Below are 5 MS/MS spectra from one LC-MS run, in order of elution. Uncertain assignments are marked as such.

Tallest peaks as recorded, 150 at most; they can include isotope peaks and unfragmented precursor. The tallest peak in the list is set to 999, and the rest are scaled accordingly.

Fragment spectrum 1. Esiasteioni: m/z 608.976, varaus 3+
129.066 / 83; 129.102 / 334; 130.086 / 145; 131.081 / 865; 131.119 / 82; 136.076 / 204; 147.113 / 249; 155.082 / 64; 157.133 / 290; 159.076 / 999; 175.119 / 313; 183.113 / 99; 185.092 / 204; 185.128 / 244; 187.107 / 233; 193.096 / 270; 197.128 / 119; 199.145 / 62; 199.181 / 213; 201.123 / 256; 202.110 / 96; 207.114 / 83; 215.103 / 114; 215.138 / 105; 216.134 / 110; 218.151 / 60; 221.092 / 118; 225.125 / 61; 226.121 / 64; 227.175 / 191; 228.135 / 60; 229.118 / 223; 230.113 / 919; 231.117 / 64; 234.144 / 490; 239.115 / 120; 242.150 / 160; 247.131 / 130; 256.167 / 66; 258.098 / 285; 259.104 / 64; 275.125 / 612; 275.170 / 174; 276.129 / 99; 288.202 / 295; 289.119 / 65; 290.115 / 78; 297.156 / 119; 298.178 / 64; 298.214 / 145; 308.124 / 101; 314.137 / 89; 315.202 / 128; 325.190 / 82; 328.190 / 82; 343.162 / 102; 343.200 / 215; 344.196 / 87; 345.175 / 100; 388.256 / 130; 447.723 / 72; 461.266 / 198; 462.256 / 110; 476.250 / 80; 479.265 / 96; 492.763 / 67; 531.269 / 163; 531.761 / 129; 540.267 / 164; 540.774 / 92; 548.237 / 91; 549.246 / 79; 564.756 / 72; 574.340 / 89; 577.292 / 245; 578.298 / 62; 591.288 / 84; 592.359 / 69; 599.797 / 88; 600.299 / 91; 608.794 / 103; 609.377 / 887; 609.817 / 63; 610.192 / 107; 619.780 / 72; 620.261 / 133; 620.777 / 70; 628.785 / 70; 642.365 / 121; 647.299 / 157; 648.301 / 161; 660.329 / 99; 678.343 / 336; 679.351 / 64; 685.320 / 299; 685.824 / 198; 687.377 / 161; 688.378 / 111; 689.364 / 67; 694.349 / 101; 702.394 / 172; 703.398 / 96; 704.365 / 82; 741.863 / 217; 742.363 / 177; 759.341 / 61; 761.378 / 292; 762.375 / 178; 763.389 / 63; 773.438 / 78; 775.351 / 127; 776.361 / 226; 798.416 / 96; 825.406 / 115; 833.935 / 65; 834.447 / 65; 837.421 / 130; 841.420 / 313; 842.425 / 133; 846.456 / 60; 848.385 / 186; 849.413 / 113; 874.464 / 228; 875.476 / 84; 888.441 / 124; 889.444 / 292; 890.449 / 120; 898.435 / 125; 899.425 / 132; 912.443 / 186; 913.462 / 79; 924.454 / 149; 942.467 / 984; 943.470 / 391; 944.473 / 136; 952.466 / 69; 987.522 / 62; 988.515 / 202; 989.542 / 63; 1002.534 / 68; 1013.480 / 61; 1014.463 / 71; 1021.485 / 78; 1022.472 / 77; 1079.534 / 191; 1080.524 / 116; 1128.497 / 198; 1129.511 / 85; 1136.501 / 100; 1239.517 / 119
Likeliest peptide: SAALLLQN(+0.98)DHNADVQSK
Estimated probability: 80%
Next best: SAALLLQNDHNADVQ(+0.98)SK (confidence 10%)
Localization is not certain.
Peak labels, assuming the first: 129.102: y1-H2O | 130.086: y1-NH3 | 131.081: a2 | 147.113: y1 | 159.076: b2 | 216.134: y2-H2O | 230.113: b3 | 231.117: b3 isotope | 234.144: y2 | 256.167: int. AAL | 298.214: int. ALL | 315.202: a4 | 325.190: b4-H2O | 343.162: int. DVQ | 343.200: b4 | 344.196: y3-H2O | 345.175: y3-NH3 | 461.266: y4 | 620.261: y11-NH3²⁺ | 685.320: y12²⁺ | 685.824: y12²⁺ isotope | 741.863: y13²⁺ | 742.363: y13²⁺ isotope | 761.378: y7 | 762.375: y7 isotope | 825.406: y15-NH3²⁺ | 898.435: y8 | 1128.497: y10 | 1239.517: y11-NH3

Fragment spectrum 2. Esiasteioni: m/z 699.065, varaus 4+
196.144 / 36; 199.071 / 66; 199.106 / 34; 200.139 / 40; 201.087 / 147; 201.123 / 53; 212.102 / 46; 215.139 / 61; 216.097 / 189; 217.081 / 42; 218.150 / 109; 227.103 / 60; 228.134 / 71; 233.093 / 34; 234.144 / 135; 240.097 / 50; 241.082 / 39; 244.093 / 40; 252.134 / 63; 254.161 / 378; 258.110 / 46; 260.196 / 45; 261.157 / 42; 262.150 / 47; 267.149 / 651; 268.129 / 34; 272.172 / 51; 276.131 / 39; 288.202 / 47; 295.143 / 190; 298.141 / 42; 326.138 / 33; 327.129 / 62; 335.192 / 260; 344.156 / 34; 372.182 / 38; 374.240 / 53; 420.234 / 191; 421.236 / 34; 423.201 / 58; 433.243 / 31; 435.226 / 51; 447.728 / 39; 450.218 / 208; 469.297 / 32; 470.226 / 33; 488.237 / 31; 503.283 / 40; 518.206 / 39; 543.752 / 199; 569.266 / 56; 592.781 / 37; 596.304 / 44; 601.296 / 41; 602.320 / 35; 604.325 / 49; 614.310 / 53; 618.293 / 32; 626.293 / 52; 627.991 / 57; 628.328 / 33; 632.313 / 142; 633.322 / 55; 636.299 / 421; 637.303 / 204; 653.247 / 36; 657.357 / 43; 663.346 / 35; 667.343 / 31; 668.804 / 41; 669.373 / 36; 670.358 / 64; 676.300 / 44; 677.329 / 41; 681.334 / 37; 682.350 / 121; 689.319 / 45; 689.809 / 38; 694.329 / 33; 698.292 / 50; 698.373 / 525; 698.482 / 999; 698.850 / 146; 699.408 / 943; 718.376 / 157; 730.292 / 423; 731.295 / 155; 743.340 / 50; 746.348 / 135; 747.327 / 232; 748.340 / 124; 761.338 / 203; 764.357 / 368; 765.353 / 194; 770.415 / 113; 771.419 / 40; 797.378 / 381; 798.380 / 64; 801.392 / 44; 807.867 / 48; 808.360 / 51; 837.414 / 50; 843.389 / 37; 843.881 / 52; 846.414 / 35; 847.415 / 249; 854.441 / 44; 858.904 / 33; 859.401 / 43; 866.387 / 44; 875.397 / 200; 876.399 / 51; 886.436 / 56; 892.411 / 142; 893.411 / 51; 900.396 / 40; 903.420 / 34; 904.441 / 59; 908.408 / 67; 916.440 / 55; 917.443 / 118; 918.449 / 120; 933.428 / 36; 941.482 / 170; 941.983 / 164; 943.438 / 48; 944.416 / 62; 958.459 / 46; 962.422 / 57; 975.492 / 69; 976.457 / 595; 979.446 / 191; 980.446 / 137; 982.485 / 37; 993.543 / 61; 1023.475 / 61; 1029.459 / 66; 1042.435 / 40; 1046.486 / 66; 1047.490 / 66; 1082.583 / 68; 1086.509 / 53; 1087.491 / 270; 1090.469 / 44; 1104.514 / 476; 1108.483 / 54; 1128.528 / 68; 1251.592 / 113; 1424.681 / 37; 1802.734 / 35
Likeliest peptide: RPPS(+79.97)PDPNTKVSEEAESQQWDTSK
Estimated probability: 95%
Peak labels: 234.144: y2 | 254.161: b2 | 327.129: int. DPN | 335.192: y3 | 344.156: int. SQQ | 420.234: b4-H3PO4 | 421.236: b4-H3PO4 isotope | 450.218: y4 | 518.206: b4 | 618.293: y16³⁺ | 626.293: b11-H2O²⁺ | 632.313: b6-H3PO4 | 633.322: b6-H3PO4 isotope | 636.299: y5 | 637.303: y5 isotope | 730.292: b6 | 731.295: b6 isotope | 743.340: b13²⁺ | 746.348: y6-H2O | 747.327: y6-NH3 | 764.357: y6 | 807.867: b14²⁺ | 858.904: b16-H3PO4²⁺ | 859.401: b16-H3PO4²⁺ isotope | 892.411: y7 | 893.411: y7 isotope | 962.422: y8-NH3 | 979.446: y8 | 980.446: y8 isotope | 1023.475: y18-H2O²⁺ | 1042.435: b9 | 1090.469: y9-H2O | 1108.483: y9 | 1251.592: b11-H2O

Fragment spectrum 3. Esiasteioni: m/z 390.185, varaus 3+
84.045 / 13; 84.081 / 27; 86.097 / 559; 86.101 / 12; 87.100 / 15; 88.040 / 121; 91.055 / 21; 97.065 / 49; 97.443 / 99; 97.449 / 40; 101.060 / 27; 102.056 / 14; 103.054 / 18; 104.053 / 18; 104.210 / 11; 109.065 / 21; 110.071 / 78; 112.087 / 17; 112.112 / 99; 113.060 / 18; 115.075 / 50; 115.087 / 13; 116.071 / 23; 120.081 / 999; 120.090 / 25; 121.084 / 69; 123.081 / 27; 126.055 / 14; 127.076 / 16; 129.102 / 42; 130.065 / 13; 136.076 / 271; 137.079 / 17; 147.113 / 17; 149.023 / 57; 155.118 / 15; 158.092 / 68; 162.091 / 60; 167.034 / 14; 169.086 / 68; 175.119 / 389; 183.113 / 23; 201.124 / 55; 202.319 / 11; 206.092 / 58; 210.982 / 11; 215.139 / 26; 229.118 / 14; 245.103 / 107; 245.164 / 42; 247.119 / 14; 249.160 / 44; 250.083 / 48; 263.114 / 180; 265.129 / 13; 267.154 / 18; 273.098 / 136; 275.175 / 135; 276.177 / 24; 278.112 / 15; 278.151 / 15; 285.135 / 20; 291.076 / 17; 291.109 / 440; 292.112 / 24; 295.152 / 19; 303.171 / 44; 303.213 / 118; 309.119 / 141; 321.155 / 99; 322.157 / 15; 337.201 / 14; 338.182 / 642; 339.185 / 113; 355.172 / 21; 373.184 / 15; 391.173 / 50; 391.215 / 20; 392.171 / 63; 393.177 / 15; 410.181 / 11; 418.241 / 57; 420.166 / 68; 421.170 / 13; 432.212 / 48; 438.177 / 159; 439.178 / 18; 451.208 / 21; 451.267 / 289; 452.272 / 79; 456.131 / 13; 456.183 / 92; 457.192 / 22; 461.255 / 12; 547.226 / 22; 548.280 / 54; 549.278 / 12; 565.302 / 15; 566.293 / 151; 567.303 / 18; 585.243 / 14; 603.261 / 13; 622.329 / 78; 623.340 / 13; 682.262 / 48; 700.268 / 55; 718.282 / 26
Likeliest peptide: (+42.01)-EHFFDLYR
Estimated probability: 75%
Peak labels: 84.045: imm. E-H2O | 86.097: imm. L/I | 87.100: imm. L/I isotope | 88.040: imm. D | 102.056: imm. E | 110.071: imm. H | 112.087: imm. R-NH3 | 120.081: imm. F | 121.084: imm. F isotope | 136.076: imm. Y | 137.079: imm. Y isotope | 158.092: y1-NH3 | 175.119: y1 | 201.124: int. DL-CO | 229.118: int. DL | 285.135: int. HF | 291.109: b2-H2O | 292.112: b2-H2O isotope | 309.119: b2 | 321.155: y2-NH3 | 322.157: y2-NH3 isotope | 338.182: y2 | 339.185: y2 isotope | 438.177: b3-H2O | 439.178: b3-H2O isotope | 451.267: y3 | 452.272: y3 isotope | 456.183: b3 | 547.226: int. HFFD | 548.280: y4-H2O | 566.293: y4 | 585.243: b4-H2O | 603.261: b4 | 700.268: b5-H2O | 718.282: b5

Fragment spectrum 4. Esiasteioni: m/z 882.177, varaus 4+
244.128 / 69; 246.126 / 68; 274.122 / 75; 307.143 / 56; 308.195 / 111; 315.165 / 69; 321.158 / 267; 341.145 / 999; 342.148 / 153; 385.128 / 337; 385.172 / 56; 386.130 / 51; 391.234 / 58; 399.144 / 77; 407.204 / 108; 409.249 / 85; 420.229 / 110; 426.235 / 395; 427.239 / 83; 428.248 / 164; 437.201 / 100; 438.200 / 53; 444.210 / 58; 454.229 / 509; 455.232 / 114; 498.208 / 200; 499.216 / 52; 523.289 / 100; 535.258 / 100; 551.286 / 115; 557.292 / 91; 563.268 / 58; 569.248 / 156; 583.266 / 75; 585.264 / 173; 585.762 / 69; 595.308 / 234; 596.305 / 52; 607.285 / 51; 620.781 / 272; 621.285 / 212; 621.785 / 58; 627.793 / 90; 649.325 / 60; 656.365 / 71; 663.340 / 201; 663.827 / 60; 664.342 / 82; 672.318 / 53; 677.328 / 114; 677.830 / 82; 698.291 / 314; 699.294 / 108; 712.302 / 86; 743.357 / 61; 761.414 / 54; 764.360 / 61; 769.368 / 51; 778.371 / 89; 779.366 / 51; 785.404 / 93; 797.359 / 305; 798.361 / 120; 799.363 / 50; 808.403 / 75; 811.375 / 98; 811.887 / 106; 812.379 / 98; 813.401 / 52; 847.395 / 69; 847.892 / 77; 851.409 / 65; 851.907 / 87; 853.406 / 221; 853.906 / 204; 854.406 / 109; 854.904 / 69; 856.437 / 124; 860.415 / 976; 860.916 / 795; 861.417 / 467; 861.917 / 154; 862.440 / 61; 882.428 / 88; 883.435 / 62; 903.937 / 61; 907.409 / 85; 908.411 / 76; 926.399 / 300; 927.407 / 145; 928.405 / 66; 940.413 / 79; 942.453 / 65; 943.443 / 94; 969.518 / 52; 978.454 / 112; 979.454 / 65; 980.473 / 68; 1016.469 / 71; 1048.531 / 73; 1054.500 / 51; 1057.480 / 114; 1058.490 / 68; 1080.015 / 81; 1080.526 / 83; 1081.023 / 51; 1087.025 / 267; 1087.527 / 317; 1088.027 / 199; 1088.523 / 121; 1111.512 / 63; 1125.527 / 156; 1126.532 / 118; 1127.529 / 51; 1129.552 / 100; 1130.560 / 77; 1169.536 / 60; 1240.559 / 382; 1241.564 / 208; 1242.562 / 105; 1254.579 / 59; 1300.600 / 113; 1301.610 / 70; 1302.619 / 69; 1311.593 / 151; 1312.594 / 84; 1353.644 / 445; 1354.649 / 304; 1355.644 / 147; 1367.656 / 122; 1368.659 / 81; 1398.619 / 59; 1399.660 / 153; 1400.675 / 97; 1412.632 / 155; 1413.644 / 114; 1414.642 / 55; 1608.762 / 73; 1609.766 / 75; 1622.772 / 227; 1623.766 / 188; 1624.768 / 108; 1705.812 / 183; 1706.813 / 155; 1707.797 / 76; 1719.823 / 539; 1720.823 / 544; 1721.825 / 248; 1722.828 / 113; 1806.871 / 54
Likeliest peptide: SHC(+57.02)IAEVEKDAIPENLPPLTADFAEDKDVC(+71.04)K
Estimated probability: 75%
Peak labels: 244.128: int. KD | 246.126: int. C(+57.02)I-CO | 274.122: int. C(+57.02)I | 308.195: int. LPP | 315.165: int. KDA | 321.158: y2 | 341.145: int. PEN | 342.148: int. PEN isotope | 385.128: b3 | 386.130: b3 isotope | 420.229: y3 | 428.248: int. KDAI | 444.210: int. EKDA | 454.229: int. IPEN | 455.232: int. IPEN isotope | 498.208: b4 | 499.216: b4 isotope | 535.258: y4 | 563.268: y9²⁺ | 569.248: b5 | 585.264: b10²⁺ | 585.762: b10²⁺ isotope | 595.308: int. PPLTAD | 620.781: b11²⁺ | 621.285: b11²⁺ isotope | 621.785: b11²⁺ 2nd isotope | 663.340: y5 | 664.342: y5 isotope | 677.328: b12²⁺ | 677.830: b12²⁺ isotope | 698.291: b6 | 699.294: b6 isotope | 769.368: a7 | 778.371: y6 | 797.359: b7 | 798.361: b7 isotope | 799.363: b7 2nd isotope | 811.887: y14²⁺ | 847.395: b15²⁺ | 847.892: b15²⁺ isotope | 851.409: y15-H2O²⁺ | 851.907: y15-NH3²⁺ | 860.415: y15²⁺ | 860.916: y15²⁺ isotope | 861.417: y15²⁺ 2nd isotope | 861.917: y15²⁺ 3rd isotope | 903.937: b16²⁺ | 907.409: y7 | 908.411: y7 isotope | 926.399: b8 | 927.407: b8 isotope | 928.405: b8 2nd isotope | 978.454: y8 | 979.454: y8 isotope | 1048.531: b19-H2O²⁺ | 1054.500: b9 | 1087.025: y19²⁺ | 1087.527: y19²⁺ isotope | 1088.027: y19²⁺ 2nd isotope | 1088.523: y19²⁺ 3rd isotope | 1125.527: y9 | 1126.532: y9 isotope | 1127.529: y9 2nd isotope | 1169.536: b10 | 1240.559: b11 | 1241.564: b11 isotope | 1242.562: b11 2nd isotope | 1311.593: y11 | 1312.594: y11 isotope | 1353.644: b12 | 1354.649: b12 isotope | 1355.644: b12 2nd isotope | 1412.632: y12 | 1413.644: y12 isotope | 1414.642: y12 2nd isotope | 1622.772: y14 | 1623.766: y14 isotope | 1624.768: y14 2nd isotope | 1719.823: y15 | 1720.823: y15 isotope | 1721.825: y15 2nd isotope | 1722.828: y15 3rd isotope | 1806.871: b16

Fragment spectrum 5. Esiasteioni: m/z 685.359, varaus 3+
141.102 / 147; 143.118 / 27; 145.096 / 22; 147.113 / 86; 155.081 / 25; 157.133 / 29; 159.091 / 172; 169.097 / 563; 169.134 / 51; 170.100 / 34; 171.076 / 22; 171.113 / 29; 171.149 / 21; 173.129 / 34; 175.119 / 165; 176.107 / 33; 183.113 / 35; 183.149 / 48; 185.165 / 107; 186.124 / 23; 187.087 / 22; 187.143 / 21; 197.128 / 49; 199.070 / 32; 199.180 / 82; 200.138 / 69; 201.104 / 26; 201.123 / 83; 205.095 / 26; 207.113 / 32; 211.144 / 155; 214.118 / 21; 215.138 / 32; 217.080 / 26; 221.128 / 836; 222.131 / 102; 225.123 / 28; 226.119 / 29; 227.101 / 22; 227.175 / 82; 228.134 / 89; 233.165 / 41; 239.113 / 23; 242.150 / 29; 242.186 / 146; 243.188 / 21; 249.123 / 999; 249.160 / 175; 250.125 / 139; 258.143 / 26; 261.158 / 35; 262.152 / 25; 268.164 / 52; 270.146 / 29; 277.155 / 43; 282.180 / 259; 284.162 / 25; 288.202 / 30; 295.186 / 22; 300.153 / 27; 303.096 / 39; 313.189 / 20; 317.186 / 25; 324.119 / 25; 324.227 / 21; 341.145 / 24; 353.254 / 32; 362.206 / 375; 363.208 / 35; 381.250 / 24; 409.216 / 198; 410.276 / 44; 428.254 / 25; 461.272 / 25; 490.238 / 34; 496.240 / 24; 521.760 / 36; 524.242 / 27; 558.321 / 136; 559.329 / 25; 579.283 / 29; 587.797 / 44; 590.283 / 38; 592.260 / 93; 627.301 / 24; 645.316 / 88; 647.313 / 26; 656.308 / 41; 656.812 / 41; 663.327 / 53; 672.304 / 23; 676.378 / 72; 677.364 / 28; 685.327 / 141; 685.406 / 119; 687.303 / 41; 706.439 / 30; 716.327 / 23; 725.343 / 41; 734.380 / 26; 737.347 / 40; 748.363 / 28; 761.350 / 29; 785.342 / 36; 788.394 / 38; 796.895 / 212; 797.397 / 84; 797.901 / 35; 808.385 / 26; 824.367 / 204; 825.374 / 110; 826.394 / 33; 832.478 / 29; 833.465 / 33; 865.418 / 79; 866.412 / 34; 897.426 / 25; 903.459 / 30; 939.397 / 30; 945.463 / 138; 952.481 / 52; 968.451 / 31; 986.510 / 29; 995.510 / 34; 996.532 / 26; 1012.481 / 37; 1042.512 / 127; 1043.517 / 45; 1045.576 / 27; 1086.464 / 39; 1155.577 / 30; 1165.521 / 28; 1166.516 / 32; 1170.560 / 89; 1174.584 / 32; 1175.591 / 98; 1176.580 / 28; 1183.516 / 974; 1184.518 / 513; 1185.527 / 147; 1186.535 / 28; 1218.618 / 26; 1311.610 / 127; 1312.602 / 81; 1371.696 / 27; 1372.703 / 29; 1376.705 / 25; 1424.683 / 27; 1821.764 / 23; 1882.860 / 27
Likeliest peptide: TFIVPAIKPFDHYDFSR selected as M+1
Estimated probability: 99%
Peak labels: 141.102: int. PA-CO | 169.097: int. PA | 169.134: int. VP-CO | 170.100: int. PA isotope | 175.119: y1 | 197.128: int. VP | 221.128: a2 | 222.131: a2 isotope | 233.165: int. FI-CO | 242.186: int. IK | 243.188: int. IK isotope | 249.123: b2 | 250.125: b2 isotope | 261.158: int. FI | 262.152: y2 | 268.164: int. VPA | 282.180: int. PAI | 362.206: b3 | 363.208: b3 isotope | 381.250: int. IVPA | 409.216: y3 | 410.276: int. PAIK | 461.272: b4 | 524.242: y4 | 558.321: b5 | 559.329: b5 isotope | 592.260: y9²⁺ | 656.308: y10²⁺ | 656.812: y10²⁺ isotope | 687.303: y5 | 748.363: y12²⁺ | 796.895: y13²⁺ | 797.397: y13²⁺ isotope | 797.901: y13²⁺ 2nd isotope | 824.367: y6 | 825.374: y6 isotope | 939.397: y7 | 1086.464: y8 | 1183.516: y9 | 1184.518: y9 isotope | 1185.527: y9 2nd isotope | 1186.535: y9 3rd isotope | 1311.610: y10 | 1312.602: y10 isotope | 1424.683: y11

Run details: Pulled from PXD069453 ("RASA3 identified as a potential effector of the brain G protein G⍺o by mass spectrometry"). The sample analysed here came from Mus musculus. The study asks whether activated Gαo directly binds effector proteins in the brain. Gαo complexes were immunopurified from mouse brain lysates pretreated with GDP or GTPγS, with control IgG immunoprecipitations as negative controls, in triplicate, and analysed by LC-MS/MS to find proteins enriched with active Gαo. Sample conditions: material: whole brain lysate immunoprecipitate; treatment: anti-Gαo IP, GDP; dose: 100 µM nucleotide; extract: gel plug in-gel tryptic digest. For digestion, trypsin was used. Precursors were fragmented using HCD; instrument: Q Exactive Plus.